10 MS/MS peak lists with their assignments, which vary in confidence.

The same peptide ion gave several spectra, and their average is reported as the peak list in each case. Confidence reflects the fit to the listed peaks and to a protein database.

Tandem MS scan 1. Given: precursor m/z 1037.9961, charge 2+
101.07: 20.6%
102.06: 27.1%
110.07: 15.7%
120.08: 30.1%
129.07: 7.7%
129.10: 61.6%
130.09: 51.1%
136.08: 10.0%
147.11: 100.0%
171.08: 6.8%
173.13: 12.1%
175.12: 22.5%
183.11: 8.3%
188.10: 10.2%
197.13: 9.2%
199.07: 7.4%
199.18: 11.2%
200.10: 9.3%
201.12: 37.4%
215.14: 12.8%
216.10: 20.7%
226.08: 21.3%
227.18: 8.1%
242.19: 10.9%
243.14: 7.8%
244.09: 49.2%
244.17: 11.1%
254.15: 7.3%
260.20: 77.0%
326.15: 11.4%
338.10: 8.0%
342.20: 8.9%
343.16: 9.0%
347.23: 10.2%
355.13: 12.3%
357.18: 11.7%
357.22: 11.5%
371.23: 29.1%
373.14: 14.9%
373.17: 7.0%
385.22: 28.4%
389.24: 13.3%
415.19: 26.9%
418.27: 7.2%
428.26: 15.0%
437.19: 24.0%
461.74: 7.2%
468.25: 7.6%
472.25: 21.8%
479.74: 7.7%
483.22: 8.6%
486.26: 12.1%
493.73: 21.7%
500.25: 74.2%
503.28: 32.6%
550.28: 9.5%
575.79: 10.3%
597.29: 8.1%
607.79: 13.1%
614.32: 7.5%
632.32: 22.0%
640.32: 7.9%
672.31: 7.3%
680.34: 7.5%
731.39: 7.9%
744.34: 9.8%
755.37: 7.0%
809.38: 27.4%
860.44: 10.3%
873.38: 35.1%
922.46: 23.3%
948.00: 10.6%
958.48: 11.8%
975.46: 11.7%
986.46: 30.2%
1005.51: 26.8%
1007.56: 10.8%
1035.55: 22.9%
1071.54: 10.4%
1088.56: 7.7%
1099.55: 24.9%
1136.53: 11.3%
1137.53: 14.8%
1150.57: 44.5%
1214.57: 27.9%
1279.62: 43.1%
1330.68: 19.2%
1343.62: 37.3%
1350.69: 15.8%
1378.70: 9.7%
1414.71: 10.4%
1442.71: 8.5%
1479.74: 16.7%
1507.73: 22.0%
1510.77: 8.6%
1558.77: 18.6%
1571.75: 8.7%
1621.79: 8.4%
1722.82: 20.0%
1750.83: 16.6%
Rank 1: DIRDPM[+15.9949]ELLDEVEN[+0.9840]ELK (0.99)
Protein: Peptide chain release factor RF3 (prfC, P0A7I4)
Assigned peaks:
102.06 imm. E
129.10 y1-H2O
130.09 y1-NH3
147.11 y1
201.12 a2
242.19 y2-H2O
260.20 y2
342.20 LLD internal
357.22 a3
371.23 y3-H2O
385.22 b3
389.24 y3
472.25 a4
483.22 b4-NH3
486.26 y4-H2O
493.73 b8++
500.25 b4
550.28 b9++
597.29 b5
607.79 b10++
672.31 b11++
680.34 b6-CH4SO
744.34 b6
809.38 b7-CH4SO
873.38 b7
922.46 b8-CH4SO
958.48 a8
986.46 b8
1035.55 b9-CH4SO
1071.54 a9
1099.55 b9
1150.57 b10-CH4SO
1214.57 b10
1279.62 b11-CH4SO
1343.62 b11
1378.70 b12-CH4SO
1414.71 y12-CH4SO
1507.73 b13-CH4SO

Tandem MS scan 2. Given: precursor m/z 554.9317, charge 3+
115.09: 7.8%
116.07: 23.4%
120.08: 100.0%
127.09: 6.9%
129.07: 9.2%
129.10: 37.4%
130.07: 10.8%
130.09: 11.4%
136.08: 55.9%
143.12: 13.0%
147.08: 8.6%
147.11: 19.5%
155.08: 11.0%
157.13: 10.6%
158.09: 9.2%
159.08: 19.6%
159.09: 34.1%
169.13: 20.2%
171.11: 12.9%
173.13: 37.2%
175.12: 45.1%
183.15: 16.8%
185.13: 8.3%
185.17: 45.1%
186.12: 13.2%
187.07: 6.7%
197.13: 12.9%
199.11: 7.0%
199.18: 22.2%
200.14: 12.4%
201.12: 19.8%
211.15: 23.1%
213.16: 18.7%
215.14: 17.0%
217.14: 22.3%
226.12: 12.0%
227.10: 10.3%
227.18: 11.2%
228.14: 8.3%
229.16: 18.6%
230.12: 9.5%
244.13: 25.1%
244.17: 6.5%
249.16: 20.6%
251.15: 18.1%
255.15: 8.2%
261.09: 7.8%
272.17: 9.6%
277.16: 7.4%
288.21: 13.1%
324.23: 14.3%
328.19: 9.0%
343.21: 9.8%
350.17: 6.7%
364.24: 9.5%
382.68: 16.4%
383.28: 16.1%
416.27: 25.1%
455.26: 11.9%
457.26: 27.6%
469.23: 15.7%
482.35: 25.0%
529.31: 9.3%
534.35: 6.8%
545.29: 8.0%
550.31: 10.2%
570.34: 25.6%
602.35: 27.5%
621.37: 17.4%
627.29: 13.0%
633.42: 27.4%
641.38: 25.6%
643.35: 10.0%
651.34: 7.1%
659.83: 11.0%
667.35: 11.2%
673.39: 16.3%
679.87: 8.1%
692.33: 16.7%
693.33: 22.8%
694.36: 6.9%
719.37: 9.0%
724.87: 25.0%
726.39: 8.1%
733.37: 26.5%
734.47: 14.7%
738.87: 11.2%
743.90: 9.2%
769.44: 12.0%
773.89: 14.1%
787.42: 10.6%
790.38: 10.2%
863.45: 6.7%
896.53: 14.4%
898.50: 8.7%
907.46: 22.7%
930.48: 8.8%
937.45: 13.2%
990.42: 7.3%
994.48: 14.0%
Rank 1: DAWRDMTNAWQLR (0.90)
Assigned peaks:
158.09 y1-NH3
159.08 a2
159.09 imm. W
175.12 y1
187.07 b2
288.21 y2
416.27 y3
602.35 y4
673.39 y5
738.87 y11++
787.42 y6
990.42 b8

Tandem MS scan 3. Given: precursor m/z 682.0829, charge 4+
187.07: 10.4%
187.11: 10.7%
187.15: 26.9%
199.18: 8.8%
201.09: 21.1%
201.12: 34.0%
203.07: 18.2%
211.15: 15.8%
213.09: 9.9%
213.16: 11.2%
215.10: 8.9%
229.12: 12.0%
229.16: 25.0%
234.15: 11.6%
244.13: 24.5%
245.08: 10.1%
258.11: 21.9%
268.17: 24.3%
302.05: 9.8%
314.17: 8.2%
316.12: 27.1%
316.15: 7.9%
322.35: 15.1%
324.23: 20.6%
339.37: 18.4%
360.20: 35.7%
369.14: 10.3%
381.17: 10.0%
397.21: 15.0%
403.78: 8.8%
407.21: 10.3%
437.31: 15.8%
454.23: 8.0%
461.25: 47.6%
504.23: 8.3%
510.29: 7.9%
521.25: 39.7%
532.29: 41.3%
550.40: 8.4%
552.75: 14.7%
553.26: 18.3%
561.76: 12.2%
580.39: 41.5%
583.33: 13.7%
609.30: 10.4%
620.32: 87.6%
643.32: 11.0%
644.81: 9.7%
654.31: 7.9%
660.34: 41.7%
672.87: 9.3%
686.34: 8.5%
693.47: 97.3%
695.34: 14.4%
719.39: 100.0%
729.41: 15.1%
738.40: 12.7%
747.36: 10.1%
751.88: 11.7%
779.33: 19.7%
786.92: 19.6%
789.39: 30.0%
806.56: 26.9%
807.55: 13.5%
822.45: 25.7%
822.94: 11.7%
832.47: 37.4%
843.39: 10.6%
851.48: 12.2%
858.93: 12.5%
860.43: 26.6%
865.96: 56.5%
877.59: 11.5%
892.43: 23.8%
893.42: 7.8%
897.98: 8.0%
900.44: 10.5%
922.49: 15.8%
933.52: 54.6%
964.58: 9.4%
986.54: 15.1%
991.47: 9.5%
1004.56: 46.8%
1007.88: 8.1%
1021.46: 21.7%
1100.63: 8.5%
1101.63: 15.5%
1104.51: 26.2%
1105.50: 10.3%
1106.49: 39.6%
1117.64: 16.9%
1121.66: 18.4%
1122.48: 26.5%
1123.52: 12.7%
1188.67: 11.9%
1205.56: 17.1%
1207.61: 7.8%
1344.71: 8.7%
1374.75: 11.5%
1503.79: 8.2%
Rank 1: DDYRQTIETIATLVDMAEQATGQR (0.99)
Protein: Fructokinase (mak, P23917)
Assigned peaks:
203.07 a2
360.20 y3
381.17 b6-H2O++
461.25 y4
532.29 y5
552.75 b9-H2O++
553.26 b9-NH3++
561.76 b9++
609.30 b10-H2O++
643.32 y6-NH3
644.81 b11-H2O++
660.34 y6
695.34 b12-H2O++
751.88 b13-H2O++
779.33 b6
789.39 y7
843.39 y8-NH3
858.93 b15-H2O++
860.43 y8
892.43 b7
893.42 b7 13C
991.47 y9
1021.46 b8
1104.51 b9-H2O
1105.50 b9-NH3
1106.49 y10
1205.56 y11

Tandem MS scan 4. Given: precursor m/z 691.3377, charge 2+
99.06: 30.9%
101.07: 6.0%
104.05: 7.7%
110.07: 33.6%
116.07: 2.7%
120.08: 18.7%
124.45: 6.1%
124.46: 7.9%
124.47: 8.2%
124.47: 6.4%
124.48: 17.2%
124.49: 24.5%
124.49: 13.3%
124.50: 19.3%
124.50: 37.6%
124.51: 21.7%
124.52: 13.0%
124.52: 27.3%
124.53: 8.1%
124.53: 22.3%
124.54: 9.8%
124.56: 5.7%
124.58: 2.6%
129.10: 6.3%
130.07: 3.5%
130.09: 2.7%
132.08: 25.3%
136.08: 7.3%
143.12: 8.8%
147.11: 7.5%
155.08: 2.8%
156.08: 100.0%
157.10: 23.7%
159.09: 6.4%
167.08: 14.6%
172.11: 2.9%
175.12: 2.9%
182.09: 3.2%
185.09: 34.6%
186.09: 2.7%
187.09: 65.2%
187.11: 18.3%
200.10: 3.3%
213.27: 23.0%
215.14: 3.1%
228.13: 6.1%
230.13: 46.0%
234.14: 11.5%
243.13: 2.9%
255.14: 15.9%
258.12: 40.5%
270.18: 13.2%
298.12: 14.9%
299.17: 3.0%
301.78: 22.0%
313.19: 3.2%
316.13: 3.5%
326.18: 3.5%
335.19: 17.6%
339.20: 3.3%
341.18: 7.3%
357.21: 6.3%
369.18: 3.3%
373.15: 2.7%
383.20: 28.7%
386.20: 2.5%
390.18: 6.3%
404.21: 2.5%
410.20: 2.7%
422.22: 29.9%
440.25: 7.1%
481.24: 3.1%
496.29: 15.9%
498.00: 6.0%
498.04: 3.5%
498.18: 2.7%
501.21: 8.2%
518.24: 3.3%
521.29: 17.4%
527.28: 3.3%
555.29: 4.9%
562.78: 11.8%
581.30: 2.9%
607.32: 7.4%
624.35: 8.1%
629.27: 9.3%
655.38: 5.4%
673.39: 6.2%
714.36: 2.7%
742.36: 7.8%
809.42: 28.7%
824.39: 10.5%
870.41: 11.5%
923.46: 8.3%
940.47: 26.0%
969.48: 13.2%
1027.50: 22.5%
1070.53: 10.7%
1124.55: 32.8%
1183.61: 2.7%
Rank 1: AWPSMGQQLGAVH (0.99)
Assigned peaks:
101.07 imm. Q
104.05 imm. M
110.07 imm. H
156.08 y1
159.09 imm. W
228.13 GAV internal
230.13 a2
255.14 y2
258.12 b2
298.12 PSM-H2O internal
299.17 QLG internal
316.13 PSM internal
326.18 y3
373.15 PSMG internal
383.20 y4
496.29 y5
501.21 PSMGQ internal
562.78 y11++
607.32 y6-NH3
624.35 y6
629.27 PSMGQQ internal
809.42 y8
940.47 y9
1027.50 y10
1124.55 y11

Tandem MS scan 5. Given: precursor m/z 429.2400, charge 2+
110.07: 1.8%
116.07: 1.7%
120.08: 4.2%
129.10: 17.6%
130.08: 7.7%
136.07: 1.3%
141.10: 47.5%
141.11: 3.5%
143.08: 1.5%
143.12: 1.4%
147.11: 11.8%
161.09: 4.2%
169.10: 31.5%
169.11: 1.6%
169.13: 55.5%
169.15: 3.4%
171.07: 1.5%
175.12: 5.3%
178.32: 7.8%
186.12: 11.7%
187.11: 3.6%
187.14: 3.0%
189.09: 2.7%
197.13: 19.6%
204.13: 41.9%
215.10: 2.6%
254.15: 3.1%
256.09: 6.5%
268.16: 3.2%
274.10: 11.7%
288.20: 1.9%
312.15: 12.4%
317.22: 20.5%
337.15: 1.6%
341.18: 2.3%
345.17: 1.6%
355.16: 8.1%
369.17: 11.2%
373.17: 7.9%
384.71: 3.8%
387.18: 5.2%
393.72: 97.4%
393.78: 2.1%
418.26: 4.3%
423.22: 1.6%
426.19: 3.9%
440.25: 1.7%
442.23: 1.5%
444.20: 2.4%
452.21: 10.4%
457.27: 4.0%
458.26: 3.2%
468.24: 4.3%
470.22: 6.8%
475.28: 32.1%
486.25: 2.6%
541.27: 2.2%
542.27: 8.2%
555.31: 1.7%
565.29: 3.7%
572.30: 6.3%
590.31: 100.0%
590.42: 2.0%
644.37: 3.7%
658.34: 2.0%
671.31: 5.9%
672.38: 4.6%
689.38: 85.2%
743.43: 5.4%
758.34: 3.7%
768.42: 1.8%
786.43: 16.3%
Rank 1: APVDGTIGK (0.99)
Protein: PTS system glucose-specific EIIA component (crr, P69783)
Assigned peaks:
129.10 y1-H2O
130.08 y1-NH3
141.10 a2
147.11 y1
169.10 b2
169.13 PV-CO internal
186.12 y2-H2O
187.11 y2-NH3
197.13 PV internal
204.13 y2
215.10 VD internal
256.09 DGT-H2O internal
268.16 b3
274.10 DGT internal
312.15 PVD internal
317.22 y3
369.17 PVDG internal
373.17 VDGT internal
384.71 y8-H2O++
387.18 DGTI internal
393.72 y8++
418.26 y4
457.27 y5-H2O
458.26 y5-NH3
470.22 PVDGT internal
475.28 y5
572.30 y6-H2O
590.31 y6
689.38 y7
768.42 y8-H2O
786.43 y8

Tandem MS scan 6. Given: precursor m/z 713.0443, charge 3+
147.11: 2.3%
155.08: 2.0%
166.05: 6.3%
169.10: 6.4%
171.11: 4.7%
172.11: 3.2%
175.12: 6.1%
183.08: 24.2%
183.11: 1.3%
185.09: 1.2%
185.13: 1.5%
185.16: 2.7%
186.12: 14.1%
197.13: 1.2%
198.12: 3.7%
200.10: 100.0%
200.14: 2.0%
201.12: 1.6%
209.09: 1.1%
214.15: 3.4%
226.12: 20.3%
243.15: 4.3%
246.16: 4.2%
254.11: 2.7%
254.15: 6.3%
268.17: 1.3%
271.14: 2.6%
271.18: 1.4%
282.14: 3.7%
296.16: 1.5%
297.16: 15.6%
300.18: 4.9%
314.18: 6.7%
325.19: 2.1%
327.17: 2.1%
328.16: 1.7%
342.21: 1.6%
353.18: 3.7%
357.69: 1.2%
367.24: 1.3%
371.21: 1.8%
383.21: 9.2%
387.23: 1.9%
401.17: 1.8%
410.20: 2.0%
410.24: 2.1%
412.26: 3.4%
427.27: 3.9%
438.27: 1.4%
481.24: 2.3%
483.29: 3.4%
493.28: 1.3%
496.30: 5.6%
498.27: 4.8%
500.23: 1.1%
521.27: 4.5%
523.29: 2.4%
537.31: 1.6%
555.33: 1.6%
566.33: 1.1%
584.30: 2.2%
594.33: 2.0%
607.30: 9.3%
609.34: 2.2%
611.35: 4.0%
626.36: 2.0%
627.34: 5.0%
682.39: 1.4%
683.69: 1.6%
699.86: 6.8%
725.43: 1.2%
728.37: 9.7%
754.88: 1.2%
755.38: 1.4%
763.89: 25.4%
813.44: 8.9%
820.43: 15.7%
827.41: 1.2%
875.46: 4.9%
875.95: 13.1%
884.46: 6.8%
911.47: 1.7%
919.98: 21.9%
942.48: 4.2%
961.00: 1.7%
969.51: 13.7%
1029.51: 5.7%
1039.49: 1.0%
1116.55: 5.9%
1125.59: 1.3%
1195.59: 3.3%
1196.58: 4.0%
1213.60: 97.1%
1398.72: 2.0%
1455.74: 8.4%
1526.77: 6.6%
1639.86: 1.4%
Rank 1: AQVAQIAGKPSSEVSMIHARG (0.90)
Protein: Osmotically-inducible putative lipoprotein OsmE (osmE, P0ADB1)
Assigned peaks:
171.11 VA internal
172.11 a2
183.08 b2-NH3
185.09 PS internal
185.13 IA internal
186.12 GK internal
200.10 b2
271.18 a3
282.14 b3-NH3
353.18 b4-NH3
401.17 PSSE internal
412.26 VAQI internal
481.24 b5-NH3
498.27 b5
500.23 PSSEV internal
594.33 b6-NH3
611.35 b6
682.39 b7
699.86 y13++
728.37 y14++
754.88 y15-H2O++
755.38 y15-H2O++ 13C
763.89 y15++
820.43 y16++
875.46 y17-H2O++
875.95 y17-NH3++
884.46 y17++
911.47 y18-NH3++
919.98 y18++
961.00 y19-NH3++
969.51 y19++
1398.72 y13
1455.74 y14
1526.77 y15
1639.86 y16

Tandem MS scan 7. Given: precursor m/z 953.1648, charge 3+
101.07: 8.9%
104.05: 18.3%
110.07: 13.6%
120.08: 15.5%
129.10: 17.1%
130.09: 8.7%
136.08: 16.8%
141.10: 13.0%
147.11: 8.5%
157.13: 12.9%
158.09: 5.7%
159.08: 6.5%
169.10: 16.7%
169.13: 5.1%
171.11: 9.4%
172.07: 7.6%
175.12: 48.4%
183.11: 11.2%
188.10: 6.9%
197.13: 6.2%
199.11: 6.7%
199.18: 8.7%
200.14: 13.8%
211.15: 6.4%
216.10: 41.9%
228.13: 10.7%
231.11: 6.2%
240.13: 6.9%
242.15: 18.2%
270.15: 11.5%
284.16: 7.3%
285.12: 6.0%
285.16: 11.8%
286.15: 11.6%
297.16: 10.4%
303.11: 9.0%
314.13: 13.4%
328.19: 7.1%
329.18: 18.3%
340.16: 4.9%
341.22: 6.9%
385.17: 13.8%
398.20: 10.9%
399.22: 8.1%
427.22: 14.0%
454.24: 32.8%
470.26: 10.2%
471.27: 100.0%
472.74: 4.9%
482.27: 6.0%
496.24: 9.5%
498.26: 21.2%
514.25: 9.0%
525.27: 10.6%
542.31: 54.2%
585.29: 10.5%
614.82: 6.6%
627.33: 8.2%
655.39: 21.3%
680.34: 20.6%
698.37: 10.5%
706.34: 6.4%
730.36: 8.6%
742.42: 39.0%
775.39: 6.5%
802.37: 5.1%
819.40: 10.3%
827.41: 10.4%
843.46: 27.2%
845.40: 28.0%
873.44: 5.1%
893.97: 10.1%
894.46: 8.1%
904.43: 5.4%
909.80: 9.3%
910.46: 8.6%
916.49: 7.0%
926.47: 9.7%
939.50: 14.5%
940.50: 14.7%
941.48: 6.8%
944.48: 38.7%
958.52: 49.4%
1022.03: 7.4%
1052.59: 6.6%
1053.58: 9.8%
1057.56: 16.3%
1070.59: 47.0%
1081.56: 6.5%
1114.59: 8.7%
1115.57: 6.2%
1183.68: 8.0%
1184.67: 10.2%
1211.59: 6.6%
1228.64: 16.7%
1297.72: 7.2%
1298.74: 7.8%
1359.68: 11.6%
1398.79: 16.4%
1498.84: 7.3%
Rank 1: APTDLSLM[+15.9949]VLGNMVTN[+0.9840]LINTSIAPAQR (0.85); or APTDLSLM[+15.9949]VLGN[+0.9840]MVTNLINTSIAPAQR (0.10); or APTDLSLM[+15.9949]VLGNMVTNLIN[+0.9840]TSIAPAQR (0.05)
Protein: UPF0352 protein YejL (yejL, P0AD24)
Assigned peaks (first sequence):
101.07 imm. Q
104.05 imm. M
141.10 a2
158.09 y1-NH3
169.10 b2
171.11 LG internal
172.07 GN internal
175.12 y1
188.10 NT-CO internal
199.11 PT internal
200.14 IN-CO internal
216.10 NT internal
228.13 IN internal
231.11 MV internal
240.13 APA internal
242.15 a3
270.15 b3
285.16 LGN internal
286.15 y2-NH3
297.16 PAQ internal
303.11 GNM internal
314.13 PTD internal
329.18 INT internal
341.22 LIN internal
385.17 b4
427.22 PTDL internal
454.24 y4-NH3
470.26 y9-H2O++
471.27 y4
498.26 b5
514.25 PTDLS internal
525.27 y5-NH3
542.31 y5
585.29 b6
655.39 y6
698.37 b7
742.42 y7
827.41 b8-H2O
843.46 y8
845.40 b8
916.49 a9
926.47 b9-H2O
939.50 y9-H2O
940.50 y9-NH3
944.48 b9
1052.59 y10-H2O
1053.58 y10-NH3
1057.56 b10
1070.59 y10
1114.59 b11
1115.57 b11 13C
1183.68 y11
1184.67 y11 13C
1211.59 b12-NH3
1228.64 b12
1298.74 y12
1359.68 b13
1498.84 y14

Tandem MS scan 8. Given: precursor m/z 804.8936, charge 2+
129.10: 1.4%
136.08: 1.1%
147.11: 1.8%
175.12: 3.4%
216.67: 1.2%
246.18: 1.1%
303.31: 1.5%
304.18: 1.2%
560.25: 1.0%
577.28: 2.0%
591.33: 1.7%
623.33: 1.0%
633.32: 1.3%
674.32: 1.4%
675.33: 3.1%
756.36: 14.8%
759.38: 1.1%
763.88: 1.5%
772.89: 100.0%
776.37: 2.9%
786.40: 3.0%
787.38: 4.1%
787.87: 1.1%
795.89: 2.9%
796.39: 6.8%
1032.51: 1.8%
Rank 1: AYEEAAQRLPGTM[+15.9949]R (0.60)
Assigned peaks:
136.08 imm. Y
175.12 y1
560.25 y5-NH3
577.28 y5
591.33 y11-CH4SO++
623.33 y11++
772.89 precursor-CH4SO++
795.89 precursor-H2O++
796.39 precursor-NH3++
1032.51 b9

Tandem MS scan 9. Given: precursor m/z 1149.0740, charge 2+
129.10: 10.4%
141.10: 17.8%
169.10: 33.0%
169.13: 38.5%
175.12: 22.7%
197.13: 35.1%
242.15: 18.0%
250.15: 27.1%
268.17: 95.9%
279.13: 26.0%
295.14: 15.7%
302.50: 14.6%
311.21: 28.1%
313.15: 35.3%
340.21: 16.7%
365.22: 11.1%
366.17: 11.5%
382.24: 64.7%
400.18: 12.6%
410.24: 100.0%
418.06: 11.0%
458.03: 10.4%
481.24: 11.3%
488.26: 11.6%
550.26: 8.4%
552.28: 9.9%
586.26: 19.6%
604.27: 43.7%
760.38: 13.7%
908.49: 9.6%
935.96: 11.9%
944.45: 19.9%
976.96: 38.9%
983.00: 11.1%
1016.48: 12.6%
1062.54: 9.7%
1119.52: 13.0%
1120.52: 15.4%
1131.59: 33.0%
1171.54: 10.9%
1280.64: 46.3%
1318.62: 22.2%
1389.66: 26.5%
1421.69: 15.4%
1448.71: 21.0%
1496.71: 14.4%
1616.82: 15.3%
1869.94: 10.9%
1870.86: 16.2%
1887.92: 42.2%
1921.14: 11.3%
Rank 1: APVAAPSQSVATGTVNEIHTSPY (0.90)
Assigned peaks:
141.10 a2
169.10 b2
169.13 PV-CO internal
197.13 PV internal
242.15 VAA internal
250.15 b3-H2O
268.17 b3
279.13 y2
295.14 PSQ-H2O internal
313.15 PSQ internal
366.17 y3
382.24 a5
400.18 PSQS internal
410.24 b5
481.24 EIHT internal
586.26 y5-H2O
604.27 y5
908.49 b10
935.96 y18-NH3++
944.45 y18++
1062.54 b12-H2O
1318.62 y12
1389.66 y13
1870.86 y18-NH3
1887.92 y18

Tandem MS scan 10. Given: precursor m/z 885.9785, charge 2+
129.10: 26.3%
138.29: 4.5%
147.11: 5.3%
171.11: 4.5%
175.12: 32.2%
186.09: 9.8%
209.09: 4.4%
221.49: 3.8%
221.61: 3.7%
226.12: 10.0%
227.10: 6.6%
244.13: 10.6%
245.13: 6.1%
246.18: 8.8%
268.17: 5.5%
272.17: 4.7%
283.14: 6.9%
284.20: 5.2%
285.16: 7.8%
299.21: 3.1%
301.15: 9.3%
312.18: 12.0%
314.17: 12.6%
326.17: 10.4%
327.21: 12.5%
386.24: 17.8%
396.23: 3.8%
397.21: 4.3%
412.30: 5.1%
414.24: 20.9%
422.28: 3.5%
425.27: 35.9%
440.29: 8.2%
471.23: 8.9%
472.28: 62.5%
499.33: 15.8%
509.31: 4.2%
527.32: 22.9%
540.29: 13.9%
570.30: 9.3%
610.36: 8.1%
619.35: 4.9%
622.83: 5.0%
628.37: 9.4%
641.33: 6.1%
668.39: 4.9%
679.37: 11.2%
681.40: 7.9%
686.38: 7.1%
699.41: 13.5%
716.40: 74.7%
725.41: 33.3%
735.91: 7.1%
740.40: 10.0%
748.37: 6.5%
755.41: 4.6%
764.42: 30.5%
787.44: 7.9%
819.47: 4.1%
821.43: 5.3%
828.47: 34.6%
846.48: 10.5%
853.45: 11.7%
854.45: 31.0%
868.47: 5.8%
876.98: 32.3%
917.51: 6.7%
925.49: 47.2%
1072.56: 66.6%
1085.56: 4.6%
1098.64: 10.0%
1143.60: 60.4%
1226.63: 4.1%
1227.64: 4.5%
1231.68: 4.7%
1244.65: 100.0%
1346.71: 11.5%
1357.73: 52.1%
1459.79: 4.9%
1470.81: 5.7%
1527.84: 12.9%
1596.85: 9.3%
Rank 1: DKGLLTAFAEGKDIHR (0.99)
Protein: DNA polymerase I (polA, P00582)
Assigned peaks:
171.11 GL internal
175.12 y1
226.12 b2-H2O
227.10 b2-NH3
244.13 b2
283.14 b3-H2O
284.20 GLL internal
299.21 KGL internal
301.15 b3
312.18 y2
386.24 a4
396.23 b4-H2O
397.21 b4-NH3
412.30 KGLL internal
414.24 b4
425.27 y3
499.33 a5
509.31 b5-H2O
527.32 b5
540.29 y4
610.36 b6-H2O
622.83 y11++
628.37 b6
668.39 y5
679.37 y12++
681.40 b7-H2O
699.41 b7
725.41 y6
735.91 y13++
755.41 y14-H2O++
764.42 y14++
819.47 y15-H2O++
828.47 y15++
846.48 b8
854.45 y7
876.98 precursor-H2O++
917.51 b9
925.49 y8
1072.56 y9
1143.60 y10
1226.63 y11-H2O
1227.64 y11-H2O 13C
1231.68 b12
1244.65 y11
1346.71 b13
1357.73 y12
1459.79 b14
1470.81 y13
1527.84 y14
1596.85 b15

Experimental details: organism=Escherichia coli. Acquired with HCD fragmentation.